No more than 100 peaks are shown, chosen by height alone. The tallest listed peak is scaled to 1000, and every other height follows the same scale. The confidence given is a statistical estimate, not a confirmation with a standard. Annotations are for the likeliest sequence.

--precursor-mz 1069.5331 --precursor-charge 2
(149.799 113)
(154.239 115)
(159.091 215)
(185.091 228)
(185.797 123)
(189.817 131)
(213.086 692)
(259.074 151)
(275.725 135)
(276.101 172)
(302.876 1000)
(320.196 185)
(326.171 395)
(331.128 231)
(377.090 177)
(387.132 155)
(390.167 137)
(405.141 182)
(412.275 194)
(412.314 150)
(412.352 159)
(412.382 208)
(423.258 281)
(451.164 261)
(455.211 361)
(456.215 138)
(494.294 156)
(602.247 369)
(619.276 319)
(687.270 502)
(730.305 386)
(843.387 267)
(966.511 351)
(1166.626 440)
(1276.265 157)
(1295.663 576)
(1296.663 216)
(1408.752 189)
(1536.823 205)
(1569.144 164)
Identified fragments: y3 = 423.258 | y4 = 494.294 | y8 = 966.511 | y10 = 1166.626 | y11 = 1295.663 | y12 = 1408.752 | y13 = 1536.823 | b2 = 213.086 | b3 = 326.171 | b4 = 455.211 | b5 = 602.247 | b6 = 730.305 | b7 = 843.387 | a2 = 185.091 | M[+15.9949]Q internal = 276.101 | EM[+15.9949]Q-H2O internal = 387.132 | LEM[+15.9949] internal = 390.167 | EM[+15.9949]Q internal = 405.141 | b4 M+1 = 456.215 | y11 M+1 = 1296.663
Ranked matches:
1. [+26.0157]-ADLEM[+15.9949]QIESLTEELAYLK [90%]
Calculated mass: 2137.0501 Da; Explained intensity: 56%; Cleavages seen: 10 of 17; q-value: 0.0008; Taxon: Homo sapiens; Observed mass: 2137.052 Da; Residues the ladder does not order: A1-D2, S9-L10, T11-L14, Y16-K18

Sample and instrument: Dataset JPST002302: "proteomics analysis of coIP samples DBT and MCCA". The biological material was derived from Mus musculus. Sample details: treatment: anti-MCCA antibody pull-down. Enzyme used for proteolysis: trypsin. Instrument: Q Exactive, HCD.